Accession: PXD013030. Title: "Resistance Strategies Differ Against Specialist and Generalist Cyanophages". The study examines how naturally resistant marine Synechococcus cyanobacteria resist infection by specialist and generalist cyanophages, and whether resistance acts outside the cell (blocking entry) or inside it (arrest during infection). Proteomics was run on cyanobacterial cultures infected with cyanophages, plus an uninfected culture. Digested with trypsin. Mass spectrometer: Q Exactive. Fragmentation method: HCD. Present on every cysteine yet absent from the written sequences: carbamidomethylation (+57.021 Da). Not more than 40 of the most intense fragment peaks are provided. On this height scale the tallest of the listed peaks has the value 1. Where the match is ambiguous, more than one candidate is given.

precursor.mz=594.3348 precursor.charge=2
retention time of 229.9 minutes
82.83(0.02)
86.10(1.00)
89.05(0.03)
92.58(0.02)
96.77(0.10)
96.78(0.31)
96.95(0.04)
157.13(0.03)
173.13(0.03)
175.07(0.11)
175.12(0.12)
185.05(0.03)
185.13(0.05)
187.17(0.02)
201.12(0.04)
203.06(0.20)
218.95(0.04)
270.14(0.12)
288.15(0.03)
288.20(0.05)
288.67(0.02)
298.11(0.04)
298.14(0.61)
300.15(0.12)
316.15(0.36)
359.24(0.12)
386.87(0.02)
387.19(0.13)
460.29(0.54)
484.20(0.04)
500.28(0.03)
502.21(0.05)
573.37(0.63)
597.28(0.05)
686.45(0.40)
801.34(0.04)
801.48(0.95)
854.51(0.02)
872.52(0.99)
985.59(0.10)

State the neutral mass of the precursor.
From (m/z − 1.00728) × 2 we get 1186.655 Da.

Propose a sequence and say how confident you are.
DSLADLLTALR
Confidence: confident, 99%

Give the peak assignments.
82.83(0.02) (?)
86.10(1.00) (imm(L/I))
89.05(0.03) (?)
92.58(0.02) (?)
96.77(0.10) (?)
96.78(0.31) (?)
96.95(0.04) (?)
157.13(0.03) (LA-28 internal)
173.13(0.03) (SL-28 internal)
175.07(0.11) (a2)
175.12(0.12) (y1)
185.05(0.03) (b2-18)
185.13(0.05) (LA internal)
187.17(0.02) (?)
201.12(0.04) (SL internal)
203.06(0.20) (b2)
218.95(0.04) (?)
270.14(0.12) (?)
288.15(0.03) (a3)
288.20(0.05) (y2)
288.67(0.02) (?)
298.11(0.04) (?)
298.14(0.61) (b3-18)
300.15(0.12) (LAD internal)
316.15(0.36) (b3)
359.24(0.12) (y3)
386.87(0.02) (?)
387.19(0.13) (b4)
460.29(0.54) (y4)
484.20(0.04) (b5-18)
500.28(0.03) (?)
502.21(0.05) (b5)
573.37(0.63) (y5)
597.28(0.05) (b6-18)
686.45(0.40) (y6)
801.34(0.04) (?)
801.48(0.95) (y7)
854.51(0.02) (y8-18)
872.52(0.99) (y8)
985.59(0.10) (?)